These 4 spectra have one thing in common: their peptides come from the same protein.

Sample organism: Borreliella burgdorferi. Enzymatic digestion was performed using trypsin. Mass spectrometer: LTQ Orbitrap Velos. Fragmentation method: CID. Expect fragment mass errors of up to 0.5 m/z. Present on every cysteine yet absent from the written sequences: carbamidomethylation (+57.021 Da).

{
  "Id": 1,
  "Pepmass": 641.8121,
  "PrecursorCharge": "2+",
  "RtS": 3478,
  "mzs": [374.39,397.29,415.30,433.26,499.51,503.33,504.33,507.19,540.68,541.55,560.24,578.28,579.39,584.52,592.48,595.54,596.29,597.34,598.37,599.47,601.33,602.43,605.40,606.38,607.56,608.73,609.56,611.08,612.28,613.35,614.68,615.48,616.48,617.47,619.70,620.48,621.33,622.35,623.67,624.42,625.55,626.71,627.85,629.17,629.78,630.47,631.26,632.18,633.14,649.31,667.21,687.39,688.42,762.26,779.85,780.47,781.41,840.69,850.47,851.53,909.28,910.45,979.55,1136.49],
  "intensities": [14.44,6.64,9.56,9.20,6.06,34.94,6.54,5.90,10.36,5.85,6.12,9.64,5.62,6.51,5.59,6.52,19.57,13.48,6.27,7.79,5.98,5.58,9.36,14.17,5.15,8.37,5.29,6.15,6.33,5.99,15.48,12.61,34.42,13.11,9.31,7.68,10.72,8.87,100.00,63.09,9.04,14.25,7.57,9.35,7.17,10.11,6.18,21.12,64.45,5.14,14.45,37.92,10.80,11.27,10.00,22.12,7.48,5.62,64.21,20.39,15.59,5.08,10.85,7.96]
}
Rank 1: DSTEYAIENLK
Probability correct: 0.99
Next best: none close
Ions assigned: 374.39 (y3), 503.33 (y4), 616.48 (y5), 687.39 (y6), 850.47 (y7), 979.55 (y8), 584.52 (y10^2), 433.26 (b4), 596.29 (b5), 667.21 (b6), 780.47 (b7), 909.28 (b8), 1136.49 (b10), 599.47 (y5-17), 415.30 (b4-18), 578.28 (b5-18), 649.31 (b6-18), 762.26 (b7-18), 633.14 (p-18^2), 504.33 (y4 13C), 617.47 (y5 13C), 688.42 (y6 13C), 781.41 (b7 13C), 851.53 (y7 13C), 910.45 (b8 13C)

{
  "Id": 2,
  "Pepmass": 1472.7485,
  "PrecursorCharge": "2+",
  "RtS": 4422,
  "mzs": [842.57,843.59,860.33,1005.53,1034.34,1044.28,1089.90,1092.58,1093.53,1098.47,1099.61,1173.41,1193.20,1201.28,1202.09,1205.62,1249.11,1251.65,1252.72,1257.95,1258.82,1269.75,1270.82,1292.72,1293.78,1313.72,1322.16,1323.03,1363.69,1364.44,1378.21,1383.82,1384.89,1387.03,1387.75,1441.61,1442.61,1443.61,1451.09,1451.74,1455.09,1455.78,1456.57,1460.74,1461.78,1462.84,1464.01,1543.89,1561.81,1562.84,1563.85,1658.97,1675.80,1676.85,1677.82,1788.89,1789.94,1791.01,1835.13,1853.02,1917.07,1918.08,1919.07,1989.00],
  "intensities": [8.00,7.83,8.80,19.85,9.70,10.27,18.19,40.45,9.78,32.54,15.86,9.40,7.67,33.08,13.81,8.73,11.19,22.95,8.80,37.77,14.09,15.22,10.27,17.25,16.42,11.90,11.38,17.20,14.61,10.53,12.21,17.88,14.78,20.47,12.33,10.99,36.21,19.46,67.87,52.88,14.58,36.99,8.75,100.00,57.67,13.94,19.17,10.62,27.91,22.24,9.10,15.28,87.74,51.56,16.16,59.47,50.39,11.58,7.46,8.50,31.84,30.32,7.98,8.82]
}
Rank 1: TAEELGMQPAKINTPASLSGSQASWTLR
Probability correct: 0.99
Next best: none close
Ions assigned: 1005.53 (y9), 1092.58 (y10), 1205.62 (y11), 1292.72 (y12), 1363.69 (y13), 1460.74 (y14), 1561.81 (y15), 1675.80 (y16), 1788.89 (y17), 1917.07 (y18), 1201.28 (y23^2), 1257.95 (y24^2), 1322.16 (y25^2), 860.33 (b8), 1269.75 (b12), 1383.82 (b13), 1853.02 (b18), 842.57 (b8-18), 1251.65 (b12-18), 1835.13 (b18-18), 1464.01 (p-18^2), 1093.53 (y10 13C), 1270.82 (b12 13C), 1293.78 (y12 13C), 1384.89 (b13 13C), 1461.78 (y14 13C), 1562.84 (y15 13C), 1676.85 (y16 13C), 1789.94 (y17 13C), 1918.08 (y18 13C)

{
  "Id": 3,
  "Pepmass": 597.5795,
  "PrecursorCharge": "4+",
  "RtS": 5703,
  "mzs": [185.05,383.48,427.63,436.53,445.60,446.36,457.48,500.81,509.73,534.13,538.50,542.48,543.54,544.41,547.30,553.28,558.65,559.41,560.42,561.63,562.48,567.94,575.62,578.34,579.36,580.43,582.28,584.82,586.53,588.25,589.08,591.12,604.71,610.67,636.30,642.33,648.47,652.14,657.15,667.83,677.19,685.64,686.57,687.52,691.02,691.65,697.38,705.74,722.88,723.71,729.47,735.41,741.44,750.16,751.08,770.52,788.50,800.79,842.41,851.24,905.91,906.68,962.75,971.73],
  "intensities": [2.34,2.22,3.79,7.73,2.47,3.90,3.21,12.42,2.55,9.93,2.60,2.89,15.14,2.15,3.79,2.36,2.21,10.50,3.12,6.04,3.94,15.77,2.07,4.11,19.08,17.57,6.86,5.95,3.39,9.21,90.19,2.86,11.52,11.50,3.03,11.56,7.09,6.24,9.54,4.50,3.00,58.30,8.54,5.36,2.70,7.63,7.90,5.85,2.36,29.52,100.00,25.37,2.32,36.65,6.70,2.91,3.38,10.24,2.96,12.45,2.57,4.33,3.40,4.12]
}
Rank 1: AINFIQTTEGNLNEVEKVLVR
Probability correct: 0.99
Next best: none close
Ions assigned: 543.54 (y9^2), 657.15 (y11^2), 685.64 (y12^2), 750.16 (y13^2), 800.79 (y14^2), 534.13 (y14^3), 851.24 (y15^2), 567.94 (y15^3), 610.67 (y16^3), 735.41 (y19^3), 185.05 (b2), 446.36 (b4), 559.41 (b5), 788.50 (b7), 770.52 (b7-18), 560.42 (b5 13C)

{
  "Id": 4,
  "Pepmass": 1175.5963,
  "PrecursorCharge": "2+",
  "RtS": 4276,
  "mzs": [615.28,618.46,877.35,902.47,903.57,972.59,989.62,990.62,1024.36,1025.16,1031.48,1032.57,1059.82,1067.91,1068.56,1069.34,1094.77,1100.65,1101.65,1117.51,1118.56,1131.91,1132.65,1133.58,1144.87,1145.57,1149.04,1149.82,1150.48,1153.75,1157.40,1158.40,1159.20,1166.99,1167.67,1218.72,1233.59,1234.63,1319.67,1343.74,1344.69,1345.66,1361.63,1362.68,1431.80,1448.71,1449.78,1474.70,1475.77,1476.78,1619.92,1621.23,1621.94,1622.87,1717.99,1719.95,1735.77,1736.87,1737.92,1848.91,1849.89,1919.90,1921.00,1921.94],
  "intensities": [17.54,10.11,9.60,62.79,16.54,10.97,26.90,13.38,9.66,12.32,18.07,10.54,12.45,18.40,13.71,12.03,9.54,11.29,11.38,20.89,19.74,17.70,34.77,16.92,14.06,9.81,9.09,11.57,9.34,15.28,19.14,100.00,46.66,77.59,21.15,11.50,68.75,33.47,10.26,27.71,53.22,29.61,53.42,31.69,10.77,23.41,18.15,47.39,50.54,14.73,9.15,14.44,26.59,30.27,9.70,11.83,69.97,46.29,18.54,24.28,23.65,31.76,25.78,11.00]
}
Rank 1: NTSKAINFIQTTEGNLNEVEK
Probability correct: 0.99
Next best: none close
Ions assigned: 902.47 (y8), 1031.48 (y9), 1132.65 (y10), 1233.59 (y11), 1361.63 (y12), 1474.70 (y13), 1735.77 (y15), 1848.91 (y16), 1919.90 (y17), 615.28 (b6), 989.62 (b9), 1117.51 (b10), 1218.72 (b11), 1319.67 (b12), 1448.71 (b13), 1619.92 (b15), 972.59 (b9-17), 1100.65 (b10-17), 1166.99 (p-18^2), 903.57 (y8 13C), 990.62 (b9 13C), 1032.57 (y9 13C), 1133.58 (y10 13C), 1234.63 (y11 13C), 1362.68 (y12 13C), 1449.78 (b13 13C), 1475.77 (y13 13C), 1736.87 (y15 13C), 1849.89 (y16 13C), 1921.00 (y17 13C)

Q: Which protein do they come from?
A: Flagellar filament 41 kDa core protein (fla, P11089).

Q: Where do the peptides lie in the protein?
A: NTSKAINFIQTTEGNLNEVEK (65-85), AINFIQTTEGNLNEVEKVLVR (69-89), TAEELGMQPAKINTPASLSGSQASWTLR (147-174), DSTEYAIENLK (279-289).

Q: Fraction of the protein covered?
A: The peptides include 64 of the 336 residues of the protein (19%).